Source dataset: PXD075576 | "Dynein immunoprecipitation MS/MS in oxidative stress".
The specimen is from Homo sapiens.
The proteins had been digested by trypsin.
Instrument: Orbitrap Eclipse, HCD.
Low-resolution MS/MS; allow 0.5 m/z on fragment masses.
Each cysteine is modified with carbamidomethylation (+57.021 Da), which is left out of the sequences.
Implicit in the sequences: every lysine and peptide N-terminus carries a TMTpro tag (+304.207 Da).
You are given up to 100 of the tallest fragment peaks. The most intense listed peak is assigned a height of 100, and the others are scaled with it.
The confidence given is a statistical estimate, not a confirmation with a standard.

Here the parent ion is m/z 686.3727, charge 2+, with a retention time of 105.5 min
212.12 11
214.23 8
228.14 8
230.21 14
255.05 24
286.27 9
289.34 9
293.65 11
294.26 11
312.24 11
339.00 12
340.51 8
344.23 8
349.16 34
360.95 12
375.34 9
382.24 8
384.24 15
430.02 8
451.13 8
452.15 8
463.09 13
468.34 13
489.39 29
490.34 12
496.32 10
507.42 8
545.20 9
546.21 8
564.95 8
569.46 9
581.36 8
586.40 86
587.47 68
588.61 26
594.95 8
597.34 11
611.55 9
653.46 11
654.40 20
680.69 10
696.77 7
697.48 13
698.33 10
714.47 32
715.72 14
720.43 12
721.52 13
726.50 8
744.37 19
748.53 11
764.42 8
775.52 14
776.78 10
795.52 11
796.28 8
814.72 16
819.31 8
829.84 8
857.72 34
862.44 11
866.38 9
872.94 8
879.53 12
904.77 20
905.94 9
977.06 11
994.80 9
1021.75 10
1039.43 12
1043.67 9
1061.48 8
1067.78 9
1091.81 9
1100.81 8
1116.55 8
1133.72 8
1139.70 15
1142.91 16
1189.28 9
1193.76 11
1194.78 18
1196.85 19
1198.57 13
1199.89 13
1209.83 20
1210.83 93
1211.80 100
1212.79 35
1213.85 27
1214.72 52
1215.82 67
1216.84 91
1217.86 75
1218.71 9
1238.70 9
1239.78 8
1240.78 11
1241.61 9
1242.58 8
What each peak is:
y6: 775.52
y7 +E: 904.77
b1 +Y: 468.34
b2 +E: 597.34
b3 +F: 744.37
b4 +L: 857.72
b5 +W: 1043.67
b6 +G: 1100.81
b3-H2O: 726.50
a2: 569.46
y7 M+1: 905.94
Putative IDs: {"YEFLWGPR": "probable"}
Modified residues: only the fixed ones
Molecular formula: C61[13C]7H95N13[15N]2O15
Theoretical neutral mass: 1370.7308 Da
Precursor error: +0.1 ppm
Bond coverage: 6 of 7